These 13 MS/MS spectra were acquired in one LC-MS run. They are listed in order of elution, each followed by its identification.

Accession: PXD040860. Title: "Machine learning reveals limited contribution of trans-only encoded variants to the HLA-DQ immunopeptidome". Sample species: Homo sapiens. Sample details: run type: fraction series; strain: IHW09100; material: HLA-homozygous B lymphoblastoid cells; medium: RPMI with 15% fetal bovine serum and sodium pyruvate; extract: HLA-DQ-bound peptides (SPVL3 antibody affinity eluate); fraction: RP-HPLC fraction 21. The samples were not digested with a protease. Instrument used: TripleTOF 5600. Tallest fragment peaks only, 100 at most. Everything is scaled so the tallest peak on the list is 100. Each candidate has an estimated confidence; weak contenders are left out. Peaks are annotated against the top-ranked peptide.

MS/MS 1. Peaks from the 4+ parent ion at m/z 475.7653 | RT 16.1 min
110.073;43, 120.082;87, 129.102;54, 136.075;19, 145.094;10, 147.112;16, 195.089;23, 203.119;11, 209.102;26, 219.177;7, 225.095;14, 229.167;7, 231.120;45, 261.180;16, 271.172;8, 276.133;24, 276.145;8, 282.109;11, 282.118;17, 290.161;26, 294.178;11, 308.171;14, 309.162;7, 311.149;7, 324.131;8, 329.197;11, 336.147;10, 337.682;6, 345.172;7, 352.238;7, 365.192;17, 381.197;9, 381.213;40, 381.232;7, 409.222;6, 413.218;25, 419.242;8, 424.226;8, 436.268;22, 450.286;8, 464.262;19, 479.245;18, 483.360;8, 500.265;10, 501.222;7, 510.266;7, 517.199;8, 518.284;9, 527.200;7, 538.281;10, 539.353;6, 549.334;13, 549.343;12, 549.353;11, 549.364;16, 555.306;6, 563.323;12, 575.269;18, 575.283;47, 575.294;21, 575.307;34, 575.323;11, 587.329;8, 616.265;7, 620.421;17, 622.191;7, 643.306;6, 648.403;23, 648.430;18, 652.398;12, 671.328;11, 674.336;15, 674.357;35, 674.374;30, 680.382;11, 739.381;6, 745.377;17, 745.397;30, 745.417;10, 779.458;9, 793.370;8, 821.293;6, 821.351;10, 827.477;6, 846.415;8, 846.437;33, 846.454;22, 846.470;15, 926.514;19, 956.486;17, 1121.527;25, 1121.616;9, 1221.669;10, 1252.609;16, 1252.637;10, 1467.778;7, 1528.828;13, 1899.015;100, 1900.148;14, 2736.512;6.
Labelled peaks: {"y1 +K": 147.112, "y2 +F": 294.178, "y3 +S": 381.213, "y4 +H": 518.284, "y5 +G": 575.294, "y6 +V": 674.357, "y6^2": 337.682, "y7 +A": 745.397, "y8 +T": 846.454, "y10 +FQ": 1121.616, "y11 +M": 1252.609, "y14^4 +AVV": 381.197, "b4": 450.286, "b5 +V": 549.353, "b6 +V": 648.430, "b7 +M": 779.458, "b8 +F": 926.514, "y1-H2O": 129.102, "y4-H2O": 500.265, "y9-H2O": 956.486, "y9-NH3^2": 479.245, "b7-H2O^2": 381.232, "a6": 620.421, "internal GHS": 282.118, "internal HAV": 308.171, "internal AVGH": 365.192, "internal KHAV": 436.268, "imm(H)": 110.073, "imm(F)": 120.082}
Best match: IKHAVVMFQTAVGHSFK
Estimated confidence: 99%
Formula: C88H138N24O21S
Share of listed intensity explained: 37%
Protein's organism: Homo sapiens

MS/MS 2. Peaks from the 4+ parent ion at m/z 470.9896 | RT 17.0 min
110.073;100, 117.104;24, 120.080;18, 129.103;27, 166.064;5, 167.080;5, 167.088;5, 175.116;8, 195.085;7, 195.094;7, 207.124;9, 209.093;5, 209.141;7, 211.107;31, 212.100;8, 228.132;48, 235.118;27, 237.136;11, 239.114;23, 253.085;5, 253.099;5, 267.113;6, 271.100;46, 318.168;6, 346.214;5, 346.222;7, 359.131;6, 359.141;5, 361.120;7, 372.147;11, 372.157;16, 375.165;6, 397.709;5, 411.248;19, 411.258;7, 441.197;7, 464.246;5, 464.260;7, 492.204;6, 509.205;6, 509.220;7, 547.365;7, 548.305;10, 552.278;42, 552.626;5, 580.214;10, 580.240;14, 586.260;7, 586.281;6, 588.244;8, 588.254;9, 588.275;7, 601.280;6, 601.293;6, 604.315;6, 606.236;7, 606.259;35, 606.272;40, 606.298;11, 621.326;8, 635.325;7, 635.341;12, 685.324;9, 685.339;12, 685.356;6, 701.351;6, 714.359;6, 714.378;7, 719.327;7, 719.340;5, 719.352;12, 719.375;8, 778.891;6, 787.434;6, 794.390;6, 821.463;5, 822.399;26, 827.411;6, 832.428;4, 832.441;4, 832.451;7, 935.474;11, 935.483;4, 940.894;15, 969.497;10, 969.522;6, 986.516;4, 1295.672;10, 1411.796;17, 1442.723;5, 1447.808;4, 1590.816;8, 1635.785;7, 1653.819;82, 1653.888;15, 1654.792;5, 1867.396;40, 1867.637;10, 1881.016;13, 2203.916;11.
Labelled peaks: {"y2 +HD": 271.100, "y3 +T": 372.147, "y4 +H": 509.205, "y5 +P": 606.259, "y6 +L": 719.352, "y7 +L": 832.428, "y8 +H": 969.497, "y11 +LNV": 1295.672, "y12 +M[+15.9949]": 1442.723, "y13^2 +N": 778.891, "y14 +P": 1653.819, "y14^2": 827.411, "b2 +VQ": 228.132, "b5 +PNM[+15.9949]": 586.260, "y2-H2O": 253.099, "y5-H2O": 588.254, "y6-H2O": 701.351, "y14-H2O": 1635.785, "b2-NH3": 211.107, "b6-CH4SO": 635.341, "internal PNM[+15.9949]": 359.141, "internal NM[+15.9949]L": 375.165, "internal LNVH": 464.260, "internal PNM[+15.9949]LNV": 685.324, "imm(H)": 110.073}
Best match: VQPNM[+15.9949]LNVHLLPHTHD
Estimated confidence: 99%
Formula: C82H129N25O24S
Share of listed intensity explained: 38%
Protein's organism: Homo sapiens

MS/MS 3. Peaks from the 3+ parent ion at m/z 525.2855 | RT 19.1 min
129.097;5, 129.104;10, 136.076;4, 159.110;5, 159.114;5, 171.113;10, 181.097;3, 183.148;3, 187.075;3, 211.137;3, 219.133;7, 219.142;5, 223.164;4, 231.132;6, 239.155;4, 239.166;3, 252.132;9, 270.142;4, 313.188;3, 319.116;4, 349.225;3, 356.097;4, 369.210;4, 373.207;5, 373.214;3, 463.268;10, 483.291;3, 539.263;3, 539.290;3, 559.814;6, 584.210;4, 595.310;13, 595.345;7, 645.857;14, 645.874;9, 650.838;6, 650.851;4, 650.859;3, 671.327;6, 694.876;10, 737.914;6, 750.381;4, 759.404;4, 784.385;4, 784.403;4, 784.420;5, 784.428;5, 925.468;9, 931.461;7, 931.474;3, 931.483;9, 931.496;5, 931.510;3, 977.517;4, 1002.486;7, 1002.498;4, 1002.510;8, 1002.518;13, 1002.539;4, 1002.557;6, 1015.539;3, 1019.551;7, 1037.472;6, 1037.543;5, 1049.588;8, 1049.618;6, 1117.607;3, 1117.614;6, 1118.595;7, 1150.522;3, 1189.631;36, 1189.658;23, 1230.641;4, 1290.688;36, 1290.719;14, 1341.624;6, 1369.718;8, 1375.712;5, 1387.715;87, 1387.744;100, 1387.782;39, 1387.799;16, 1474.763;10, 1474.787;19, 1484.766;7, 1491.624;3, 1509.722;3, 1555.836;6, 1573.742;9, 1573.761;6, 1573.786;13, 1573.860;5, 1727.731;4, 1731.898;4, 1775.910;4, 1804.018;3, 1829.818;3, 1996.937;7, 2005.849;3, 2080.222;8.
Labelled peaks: {"y8": 1019.551, "y9 +V": 1118.595, "y9^2": 559.814, "y10 +A": 1189.631, "y10^2": 595.310, "y11 +T": 1290.688, "y11^2": 645.857, "y12 +P": 1387.744, "y13 +S": 1474.787, "y13^2": 737.914, "b10": 1015.539, "y5-NH3": 671.327, "y6-NH3": 784.403, "y7-NH3": 931.474, "y8-NH3": 1002.510, "y12-H2O": 1369.718, "a2": 159.114, "p": 1573.860, "internal PTA-H2O": 252.132, "internal PTA": 270.142, "internal PTAV": 369.210}
Best match: VSPTAVAFLERNNR
Estimated confidence: 99%
Formula: C68H112N22O21
Share of listed intensity explained: 34%
Protein's organism: Homo sapiens

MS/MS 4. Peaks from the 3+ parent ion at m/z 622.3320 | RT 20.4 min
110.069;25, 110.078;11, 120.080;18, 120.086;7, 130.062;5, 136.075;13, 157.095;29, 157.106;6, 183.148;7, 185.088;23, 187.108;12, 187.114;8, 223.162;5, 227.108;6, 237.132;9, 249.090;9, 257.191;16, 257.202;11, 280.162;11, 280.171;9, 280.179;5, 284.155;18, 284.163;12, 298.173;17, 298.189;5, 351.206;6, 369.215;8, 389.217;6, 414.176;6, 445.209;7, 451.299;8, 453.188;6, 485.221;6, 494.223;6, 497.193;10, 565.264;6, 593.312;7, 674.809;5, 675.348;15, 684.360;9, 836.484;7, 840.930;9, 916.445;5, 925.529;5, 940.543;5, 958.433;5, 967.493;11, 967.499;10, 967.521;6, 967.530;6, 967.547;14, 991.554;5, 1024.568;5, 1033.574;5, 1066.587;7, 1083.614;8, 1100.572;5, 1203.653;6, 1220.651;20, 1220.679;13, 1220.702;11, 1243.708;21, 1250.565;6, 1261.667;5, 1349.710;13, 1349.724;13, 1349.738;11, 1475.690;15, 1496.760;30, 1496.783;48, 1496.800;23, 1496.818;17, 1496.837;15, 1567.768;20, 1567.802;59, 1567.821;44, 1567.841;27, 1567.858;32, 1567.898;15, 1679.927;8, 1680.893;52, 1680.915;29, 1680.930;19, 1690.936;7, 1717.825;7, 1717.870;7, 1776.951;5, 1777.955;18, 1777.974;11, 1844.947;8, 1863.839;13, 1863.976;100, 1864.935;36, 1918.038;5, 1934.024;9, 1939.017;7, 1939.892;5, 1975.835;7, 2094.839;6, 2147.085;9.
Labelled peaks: {"y2 +PA": 187.108, "y3 +P": 284.163, "y10": 1083.614, "y11 +H": 1220.679, "y12 +E": 1349.710, "y12^2": 675.348, "y13 +F": 1496.783, "y14 +A": 1567.821, "y15 +L": 1680.893, "y16 +P": 1777.955, "b2 +SP": 185.088, "b3 +L": 298.173, "b4 +A": 369.215, "y8-NH3": 836.484, "y9-NH3": 967.521, "y10-NH3": 1066.587, "y11-NH3": 1203.653, "b3-H2O": 280.162, "b4-H2O": 351.206, "a2": 157.095, "internal FEH": 414.176, "internal AFEH": 485.221, "imm(H)": 110.069, "imm(F)": 120.080}
Best match: SPLAFEHVMTRGVRPPA
Estimated confidence: 99%
Formula: C83H133N25O22S
Share of listed intensity explained: 30%
Protein's organism: Homo sapiens

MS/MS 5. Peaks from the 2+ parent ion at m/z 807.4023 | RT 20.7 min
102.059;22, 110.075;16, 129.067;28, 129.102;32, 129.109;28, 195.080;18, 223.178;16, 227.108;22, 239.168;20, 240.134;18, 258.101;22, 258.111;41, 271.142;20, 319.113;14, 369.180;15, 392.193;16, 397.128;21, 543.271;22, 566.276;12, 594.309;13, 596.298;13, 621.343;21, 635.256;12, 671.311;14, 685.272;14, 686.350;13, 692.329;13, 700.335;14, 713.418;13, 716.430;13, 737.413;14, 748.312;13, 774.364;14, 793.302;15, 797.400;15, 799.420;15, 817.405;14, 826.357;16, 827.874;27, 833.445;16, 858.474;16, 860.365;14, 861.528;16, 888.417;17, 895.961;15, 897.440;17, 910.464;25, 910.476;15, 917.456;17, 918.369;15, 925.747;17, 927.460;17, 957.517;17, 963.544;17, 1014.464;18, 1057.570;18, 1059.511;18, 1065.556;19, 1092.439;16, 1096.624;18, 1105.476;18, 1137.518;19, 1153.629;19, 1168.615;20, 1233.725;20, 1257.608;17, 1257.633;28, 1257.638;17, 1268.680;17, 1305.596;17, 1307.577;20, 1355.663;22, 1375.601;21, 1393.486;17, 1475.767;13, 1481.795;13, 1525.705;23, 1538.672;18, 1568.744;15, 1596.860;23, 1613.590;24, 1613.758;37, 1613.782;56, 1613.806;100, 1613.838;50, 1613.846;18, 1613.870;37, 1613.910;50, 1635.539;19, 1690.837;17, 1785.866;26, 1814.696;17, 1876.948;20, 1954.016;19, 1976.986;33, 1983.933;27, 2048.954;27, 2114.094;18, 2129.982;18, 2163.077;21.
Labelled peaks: {"y7": 797.400, "y8 +L": 910.476, "y9 +F": 1057.570, "y11 +AE": 1257.633, "b2 +AG": 129.067, "b3 +E": 258.111, "b8": 817.405, "b9 +A": 888.417, "b12 +RHS": 1268.680, "b14 +NV": 1481.795, "y10-H2O": 1168.615, "y14-NH3": 1525.705, "b8-H2O": 799.420, "p": 1613.806}
Best match: AGEVAEFLARHSNVN
Estimated confidence: 90%
Formula: C69H108N22O23
Share of listed intensity explained: 18%

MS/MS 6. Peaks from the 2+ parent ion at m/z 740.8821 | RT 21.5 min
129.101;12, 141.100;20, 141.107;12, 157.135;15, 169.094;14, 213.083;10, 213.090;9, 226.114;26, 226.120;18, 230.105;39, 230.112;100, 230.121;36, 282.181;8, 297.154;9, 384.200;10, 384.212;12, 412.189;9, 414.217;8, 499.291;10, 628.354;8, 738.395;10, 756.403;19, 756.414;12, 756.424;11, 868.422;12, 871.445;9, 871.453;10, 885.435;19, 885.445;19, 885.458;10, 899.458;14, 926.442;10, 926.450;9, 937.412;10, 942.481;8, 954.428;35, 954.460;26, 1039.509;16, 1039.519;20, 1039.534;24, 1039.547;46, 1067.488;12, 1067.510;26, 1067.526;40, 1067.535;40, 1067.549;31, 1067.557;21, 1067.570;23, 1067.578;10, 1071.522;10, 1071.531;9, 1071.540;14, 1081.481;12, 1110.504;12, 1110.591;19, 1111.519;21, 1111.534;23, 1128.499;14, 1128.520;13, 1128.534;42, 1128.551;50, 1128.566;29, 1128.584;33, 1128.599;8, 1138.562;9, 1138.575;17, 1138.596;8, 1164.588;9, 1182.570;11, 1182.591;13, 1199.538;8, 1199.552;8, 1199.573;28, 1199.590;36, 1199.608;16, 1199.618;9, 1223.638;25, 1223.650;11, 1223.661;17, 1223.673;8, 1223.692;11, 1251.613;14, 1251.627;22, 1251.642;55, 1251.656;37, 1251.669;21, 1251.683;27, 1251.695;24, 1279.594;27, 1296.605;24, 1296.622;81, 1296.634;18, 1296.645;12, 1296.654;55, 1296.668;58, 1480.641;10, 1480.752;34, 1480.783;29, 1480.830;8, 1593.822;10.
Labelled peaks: {"y2 +PN": 230.112, "y5 +REL": 628.354, "y6 +Q": 756.403, "y7 +E": 885.445, "y8 +W": 1071.522, "y9 +G": 1128.551, "y10 +A": 1199.573, "y11 +P": 1296.634, "b3 +ALP": 282.181, "b10": 1138.562, "b11 +L": 1251.642, "y2-NH3": 213.090, "y6-H2O": 738.395, "y7-NH3": 868.422, "y9-NH3": 1111.519, "y10-NH3": 1182.570, "y11-NH3": 1279.594, "a2": 157.135, "a11": 1223.650, "p": 1480.752, "internal PAG": 226.120}
Best match: ALPAGWEQRELPN
Estimated confidence: 99%
Formula: C66H101N19O20
Share of listed intensity explained: 24%
Protein's organism: Homo sapiens

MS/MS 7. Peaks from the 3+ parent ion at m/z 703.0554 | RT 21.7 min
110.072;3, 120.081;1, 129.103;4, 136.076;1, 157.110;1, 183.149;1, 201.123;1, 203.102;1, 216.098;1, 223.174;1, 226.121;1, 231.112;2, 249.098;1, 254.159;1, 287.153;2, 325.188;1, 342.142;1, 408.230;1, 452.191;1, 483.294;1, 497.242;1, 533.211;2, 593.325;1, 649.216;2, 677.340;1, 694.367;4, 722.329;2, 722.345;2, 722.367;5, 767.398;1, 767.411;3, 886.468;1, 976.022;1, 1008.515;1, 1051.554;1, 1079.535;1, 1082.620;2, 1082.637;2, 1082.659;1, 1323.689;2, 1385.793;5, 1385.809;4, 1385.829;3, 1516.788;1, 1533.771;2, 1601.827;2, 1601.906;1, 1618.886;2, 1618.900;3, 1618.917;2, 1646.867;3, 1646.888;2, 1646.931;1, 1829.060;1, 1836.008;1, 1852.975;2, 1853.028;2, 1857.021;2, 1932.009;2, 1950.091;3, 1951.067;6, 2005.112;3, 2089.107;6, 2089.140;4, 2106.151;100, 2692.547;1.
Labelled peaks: {"y10": 1082.637, "y12 +FR": 1385.809, "y18": 1951.067, "y18^2": 976.022, "b2 +RP": 254.159, "b4 +PG": 408.230, "b6 +QG": 593.325, "b7 +E": 722.367, "b12": 1323.689, "y2-H2O": 216.098, "y7-NH3": 767.411, "y17-H2O": 1836.008, "b9-NH3": 1008.515, "b10-NH3": 1079.535, "b14-NH3": 1533.771, "b15-NH3": 1646.888, "b17-NH3": 1857.021, "a7": 694.367, "imm(F)": 120.081}
Best match: RPPGQGEFRALNARLPLNT
Estimated confidence: 90%
Formula: C92H151N31O26
Share of listed intensity explained: 19%
Protein's organism: Homo sapiens

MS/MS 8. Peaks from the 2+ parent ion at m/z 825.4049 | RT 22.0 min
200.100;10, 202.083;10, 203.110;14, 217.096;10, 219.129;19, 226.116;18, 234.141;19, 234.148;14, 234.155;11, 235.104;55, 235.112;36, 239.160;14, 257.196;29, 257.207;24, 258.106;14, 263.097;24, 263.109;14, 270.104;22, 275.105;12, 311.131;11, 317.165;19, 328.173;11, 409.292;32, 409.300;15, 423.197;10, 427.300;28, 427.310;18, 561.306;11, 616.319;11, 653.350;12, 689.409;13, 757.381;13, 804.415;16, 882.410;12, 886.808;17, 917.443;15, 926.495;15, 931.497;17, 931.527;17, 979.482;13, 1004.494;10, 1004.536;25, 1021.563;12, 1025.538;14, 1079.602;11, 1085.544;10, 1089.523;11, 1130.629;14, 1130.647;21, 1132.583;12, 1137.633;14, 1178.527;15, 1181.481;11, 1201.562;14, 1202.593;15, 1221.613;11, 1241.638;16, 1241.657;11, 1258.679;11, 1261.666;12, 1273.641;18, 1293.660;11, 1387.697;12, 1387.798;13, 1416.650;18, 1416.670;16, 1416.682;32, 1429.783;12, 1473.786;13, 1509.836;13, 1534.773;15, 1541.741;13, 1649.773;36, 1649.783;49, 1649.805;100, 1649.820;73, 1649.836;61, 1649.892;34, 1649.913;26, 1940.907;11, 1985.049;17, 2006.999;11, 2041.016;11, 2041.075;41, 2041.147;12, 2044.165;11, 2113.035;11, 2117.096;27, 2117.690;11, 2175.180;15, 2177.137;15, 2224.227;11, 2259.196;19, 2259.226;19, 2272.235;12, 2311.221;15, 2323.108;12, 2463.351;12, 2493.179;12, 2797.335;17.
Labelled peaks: {"y2 +SK": 234.148, "y6": 689.409, "y8 +LE": 931.527, "y10 +AQ": 1130.629, "y11 +Q": 1258.679, "y12 +E": 1387.697, "y13 +F": 1534.773, "b2 +DF": 263.097, "b12": 1416.670, "y11-NH3": 1241.657, "a2": 235.104, "p": 1649.820}
Best match: DFEQAQLERIADSK
Estimated confidence: 90%
Formula: C70H112N20O26
Share of listed intensity explained: 15%
Protein's organism: Homo sapiens

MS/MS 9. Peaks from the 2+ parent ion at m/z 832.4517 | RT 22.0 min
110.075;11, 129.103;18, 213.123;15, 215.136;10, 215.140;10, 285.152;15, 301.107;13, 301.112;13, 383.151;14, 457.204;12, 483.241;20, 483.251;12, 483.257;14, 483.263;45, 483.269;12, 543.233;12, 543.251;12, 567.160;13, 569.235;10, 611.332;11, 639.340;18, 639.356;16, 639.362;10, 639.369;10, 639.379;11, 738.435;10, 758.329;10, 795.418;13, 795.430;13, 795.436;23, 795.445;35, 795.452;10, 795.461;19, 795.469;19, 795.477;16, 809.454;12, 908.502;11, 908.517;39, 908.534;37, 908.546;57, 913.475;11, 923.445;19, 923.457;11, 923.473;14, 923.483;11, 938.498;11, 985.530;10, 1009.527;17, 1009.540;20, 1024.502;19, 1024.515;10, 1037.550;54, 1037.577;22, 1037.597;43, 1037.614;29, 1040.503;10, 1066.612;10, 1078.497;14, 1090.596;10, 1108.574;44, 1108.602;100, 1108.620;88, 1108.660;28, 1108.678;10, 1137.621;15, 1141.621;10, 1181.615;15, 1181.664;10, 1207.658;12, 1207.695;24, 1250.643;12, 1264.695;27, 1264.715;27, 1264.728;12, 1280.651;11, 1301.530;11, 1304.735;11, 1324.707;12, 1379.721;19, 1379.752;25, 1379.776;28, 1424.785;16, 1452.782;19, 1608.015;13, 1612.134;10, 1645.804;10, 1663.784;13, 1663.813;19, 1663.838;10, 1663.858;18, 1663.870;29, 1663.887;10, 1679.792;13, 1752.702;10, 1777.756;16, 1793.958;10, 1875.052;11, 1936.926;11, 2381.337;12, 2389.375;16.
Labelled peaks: {"y2 +PV": 215.140, "y6": 483.257, "y7 +R": 639.356, "y8 +V": 738.435, "y9 +G": 795.445, "y10 +L": 908.534, "y11 +E": 1037.577, "y12 +A": 1108.602, "y13 +V": 1207.695, "y14 +G": 1264.695, "y15 +D": 1379.721, "b3 +VGQ": 285.152, "b5 +DG": 457.204, "b12": 1181.615, "y12-H2O": 1090.596, "b4-NH3": 383.151, "a2": 129.103, "p": 1663.870, "internal GQD": 301.112}
Best match: VGQDGVAELGVRPGGGPV
Estimated confidence: 99%
Formula: C71H118N22O24
Share of listed intensity explained: 24%
Protein's organism: Homo sapiens

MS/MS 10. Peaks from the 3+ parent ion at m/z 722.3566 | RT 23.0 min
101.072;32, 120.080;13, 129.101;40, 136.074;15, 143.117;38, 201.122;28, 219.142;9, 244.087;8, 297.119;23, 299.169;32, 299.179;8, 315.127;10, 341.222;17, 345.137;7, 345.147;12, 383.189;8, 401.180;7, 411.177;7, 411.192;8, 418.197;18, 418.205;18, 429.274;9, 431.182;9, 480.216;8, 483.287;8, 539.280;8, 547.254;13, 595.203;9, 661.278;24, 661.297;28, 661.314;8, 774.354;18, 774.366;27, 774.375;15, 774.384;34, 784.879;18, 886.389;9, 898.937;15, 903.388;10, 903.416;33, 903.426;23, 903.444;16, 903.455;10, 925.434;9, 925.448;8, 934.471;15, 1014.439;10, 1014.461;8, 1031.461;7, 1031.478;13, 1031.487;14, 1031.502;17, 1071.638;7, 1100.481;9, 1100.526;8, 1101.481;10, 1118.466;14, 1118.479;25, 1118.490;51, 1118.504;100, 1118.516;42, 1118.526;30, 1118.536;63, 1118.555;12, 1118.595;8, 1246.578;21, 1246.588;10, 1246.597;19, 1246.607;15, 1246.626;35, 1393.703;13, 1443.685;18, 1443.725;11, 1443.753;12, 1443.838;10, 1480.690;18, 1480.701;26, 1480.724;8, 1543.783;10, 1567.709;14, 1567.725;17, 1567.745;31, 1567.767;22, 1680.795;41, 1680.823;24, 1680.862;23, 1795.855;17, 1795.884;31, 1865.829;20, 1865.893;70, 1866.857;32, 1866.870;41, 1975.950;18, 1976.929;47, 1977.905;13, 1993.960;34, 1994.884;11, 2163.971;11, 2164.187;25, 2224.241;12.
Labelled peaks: {"y3 +RNE": 418.205, "y4 +E": 547.254, "y5 +N": 661.297, "y6 +L": 774.375, "y7 +E": 903.416, "y8 +Q": 1031.478, "y9 +S": 1118.504, "y10 +K": 1246.607, "y11 +F": 1393.703, "y12 +S": 1480.701, "y13 +S": 1567.725, "y14 +L": 1680.823, "y15 +D": 1795.855, "y16 +A": 1866.870, "b3 +GLQ": 299.169, "y2-H2O": 244.087, "y3-NH3": 401.180, "y7-NH3": 886.389, "y8-NH3": 1014.439, "y9-H2O": 1100.481, "y9-NH3": 1101.481, "y16-NH3^2": 925.434, "y17-H2O": 1976.929, "y17-NH3": 1977.905, "a2": 143.117, "internal QAD": 315.127, "internal SQE": 345.137, "imm(Q)": 101.072, "imm(F)": 120.080}
Best match: GLQADLSSFKSQELNERNE
Estimated confidence: 99%
Formula: C90H145N27O35
Share of listed intensity explained: 32%
Protein's organism: Homo sapiens

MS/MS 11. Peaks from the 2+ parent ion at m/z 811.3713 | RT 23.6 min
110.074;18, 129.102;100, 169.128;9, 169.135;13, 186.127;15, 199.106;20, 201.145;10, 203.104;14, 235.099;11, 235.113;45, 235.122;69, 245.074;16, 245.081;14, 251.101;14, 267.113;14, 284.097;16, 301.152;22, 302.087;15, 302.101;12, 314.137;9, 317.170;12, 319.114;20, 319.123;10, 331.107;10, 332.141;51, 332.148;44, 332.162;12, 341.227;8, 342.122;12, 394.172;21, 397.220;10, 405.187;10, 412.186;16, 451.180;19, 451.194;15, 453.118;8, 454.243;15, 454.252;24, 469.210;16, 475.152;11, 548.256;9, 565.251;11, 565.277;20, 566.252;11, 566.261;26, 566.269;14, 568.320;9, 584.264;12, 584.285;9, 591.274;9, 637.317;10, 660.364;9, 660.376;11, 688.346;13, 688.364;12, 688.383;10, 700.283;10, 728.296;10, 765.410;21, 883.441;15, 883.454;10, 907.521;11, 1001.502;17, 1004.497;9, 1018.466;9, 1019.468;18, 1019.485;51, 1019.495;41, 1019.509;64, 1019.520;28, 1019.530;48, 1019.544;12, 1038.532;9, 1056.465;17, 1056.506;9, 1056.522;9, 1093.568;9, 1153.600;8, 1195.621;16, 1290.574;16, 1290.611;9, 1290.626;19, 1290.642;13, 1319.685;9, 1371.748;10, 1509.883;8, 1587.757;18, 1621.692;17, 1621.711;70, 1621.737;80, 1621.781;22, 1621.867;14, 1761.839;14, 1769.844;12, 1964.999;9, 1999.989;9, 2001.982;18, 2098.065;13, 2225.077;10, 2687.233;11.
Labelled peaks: {"y2 +TD": 235.099, "y3 +P": 332.148, "y4 +H": 469.210, "y5 +P": 566.261, "y6 +A": 637.317, "y7^2 +W": 412.186, "y9 +PV": 1019.495, "y12 +DGK": 1319.685, "b4": 475.152, "b6 +KP": 700.283, "b9 +VWA": 1056.465, "b11 +PH": 1290.611, "y3-H2O": 314.137, "y4-H2O": 451.194, "y5-H2O": 548.256, "y9-H2O": 1001.502, "y10-H2O^2": 565.277, "p": 1621.737, "imm(H)": 110.074}
Best match: [+42.0106]-MEDGKPVWAPHPTD
Estimated confidence: 99%
Formula: C72H104N18O23S
Share of listed intensity explained: 21%
Protein's organism: Homo sapiens

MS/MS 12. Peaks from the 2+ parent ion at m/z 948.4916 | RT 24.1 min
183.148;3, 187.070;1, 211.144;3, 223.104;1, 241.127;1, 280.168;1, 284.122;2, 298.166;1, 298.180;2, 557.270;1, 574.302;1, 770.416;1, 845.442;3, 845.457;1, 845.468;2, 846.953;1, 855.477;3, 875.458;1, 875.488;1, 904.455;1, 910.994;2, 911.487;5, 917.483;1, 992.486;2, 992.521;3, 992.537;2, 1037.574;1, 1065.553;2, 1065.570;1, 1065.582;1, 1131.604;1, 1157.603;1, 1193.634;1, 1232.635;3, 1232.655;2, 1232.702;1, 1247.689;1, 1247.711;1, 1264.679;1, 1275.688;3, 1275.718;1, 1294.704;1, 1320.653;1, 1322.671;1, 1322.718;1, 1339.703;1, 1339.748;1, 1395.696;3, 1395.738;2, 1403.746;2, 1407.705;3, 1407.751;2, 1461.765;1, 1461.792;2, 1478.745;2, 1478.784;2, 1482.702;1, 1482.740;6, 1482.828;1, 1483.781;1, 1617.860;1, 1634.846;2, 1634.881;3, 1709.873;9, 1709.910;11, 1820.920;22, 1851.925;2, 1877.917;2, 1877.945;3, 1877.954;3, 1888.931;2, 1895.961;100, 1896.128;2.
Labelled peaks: {"y5": 574.302, "y8 +SLA": 845.442, "y9 +F": 992.521, "y15": 1709.910, "y15^2": 855.477, "b2 +GE": 187.070, "b3 +P": 284.122, "b8": 904.455, "b12": 1322.671, "b13 +R": 1478.784, "b16 +QVD": 1820.920, "b16^2": 910.994, "y5-NH3": 557.270, "y10-NH3": 1131.604, "y11-NH3": 1232.635, "y12-NH3": 1395.696, "y13-NH3": 1482.740, "y15-NH3^2": 846.953, "y16-NH3^2": 911.487, "b13-NH3": 1461.765, "p": 1895.961, "internal PLS-H2O": 280.168, "internal PLS": 298.180}
Best match: GEPLSYTRFSLARQVDG
Estimated confidence: 90%
Formula: C83H130N24O27
Share of listed intensity explained: 66%
Protein's organism: Homo sapiens

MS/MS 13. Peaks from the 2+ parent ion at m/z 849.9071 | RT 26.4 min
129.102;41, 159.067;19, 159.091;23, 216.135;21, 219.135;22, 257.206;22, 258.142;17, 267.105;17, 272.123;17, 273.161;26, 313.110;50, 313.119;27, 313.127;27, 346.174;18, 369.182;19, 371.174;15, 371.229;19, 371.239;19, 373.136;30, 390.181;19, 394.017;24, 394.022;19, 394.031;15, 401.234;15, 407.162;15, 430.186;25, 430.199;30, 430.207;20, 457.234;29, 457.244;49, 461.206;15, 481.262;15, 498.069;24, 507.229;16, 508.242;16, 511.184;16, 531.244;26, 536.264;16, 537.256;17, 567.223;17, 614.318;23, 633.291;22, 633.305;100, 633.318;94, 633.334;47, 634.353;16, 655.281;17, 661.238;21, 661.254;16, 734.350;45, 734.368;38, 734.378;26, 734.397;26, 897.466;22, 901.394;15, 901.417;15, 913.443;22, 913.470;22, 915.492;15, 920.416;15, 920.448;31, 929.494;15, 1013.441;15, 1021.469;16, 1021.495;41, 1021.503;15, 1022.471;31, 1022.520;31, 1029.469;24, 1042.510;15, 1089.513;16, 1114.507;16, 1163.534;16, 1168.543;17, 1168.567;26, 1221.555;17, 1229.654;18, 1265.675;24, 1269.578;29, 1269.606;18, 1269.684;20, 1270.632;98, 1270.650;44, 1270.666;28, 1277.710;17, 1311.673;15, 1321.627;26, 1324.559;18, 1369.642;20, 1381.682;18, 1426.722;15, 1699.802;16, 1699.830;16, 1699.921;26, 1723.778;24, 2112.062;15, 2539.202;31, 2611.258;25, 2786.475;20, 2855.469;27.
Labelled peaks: {"y6": 536.264, "y7 +P": 633.318, "y8 +T": 734.368, "y9 +W": 920.448, "y10 +T": 1021.495, "y11 +F": 1168.567, "y12 +T": 1269.606, "b5": 430.199, "b6 +T": 531.244, "b11": 1163.534, "b4-H2O": 313.110, "imm(W)": 159.091}
Best match: DASGVTFTWTPSSGKSA
Estimated confidence: 90%
Formula: C74H111N19O27
Share of listed intensity explained: 17%
Protein's organism: Homo sapiens